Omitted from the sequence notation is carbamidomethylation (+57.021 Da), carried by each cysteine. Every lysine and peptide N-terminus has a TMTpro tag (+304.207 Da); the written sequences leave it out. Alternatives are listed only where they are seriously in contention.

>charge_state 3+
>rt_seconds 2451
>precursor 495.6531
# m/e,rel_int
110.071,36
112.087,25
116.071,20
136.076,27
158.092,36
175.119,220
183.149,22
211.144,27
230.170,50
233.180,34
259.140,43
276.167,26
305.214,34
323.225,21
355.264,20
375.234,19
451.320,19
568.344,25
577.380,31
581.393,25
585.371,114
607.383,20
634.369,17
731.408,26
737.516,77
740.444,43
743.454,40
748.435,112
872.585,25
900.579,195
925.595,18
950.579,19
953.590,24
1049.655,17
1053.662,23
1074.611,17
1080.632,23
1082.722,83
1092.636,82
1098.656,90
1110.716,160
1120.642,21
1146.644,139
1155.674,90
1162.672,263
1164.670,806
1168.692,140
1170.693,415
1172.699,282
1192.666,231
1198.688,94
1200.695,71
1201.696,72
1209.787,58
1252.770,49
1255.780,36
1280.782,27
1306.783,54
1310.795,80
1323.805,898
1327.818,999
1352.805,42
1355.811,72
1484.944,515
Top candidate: KYPLVTR
Confidence in the match: 0.99
Modified residues: only the fixed ones; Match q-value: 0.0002; Measured neutral mass: 1483.937 Da
Peaks accounted for: immonium R-NH3 112.087, immonium Y 136.076, y1-NH3 158.092, y1 175.119, y2-NH3 259.140, y2 276.167, tag ion 305.214, y3 375.234, y5-NH3 568.344, y5 585.371, y6-NH3 731.408, b1 737.516, y6 748.435, a2 872.585, b2 900.579, a4 1082.722, b4 1110.716, b5 1209.787, prec 1484.944

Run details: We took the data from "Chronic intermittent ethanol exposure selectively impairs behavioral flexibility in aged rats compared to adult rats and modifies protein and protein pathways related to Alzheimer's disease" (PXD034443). Sample: Rattus norvegicus. The proteins were cleaved with trypsin. Analysis was carried out on Q Exactive HF.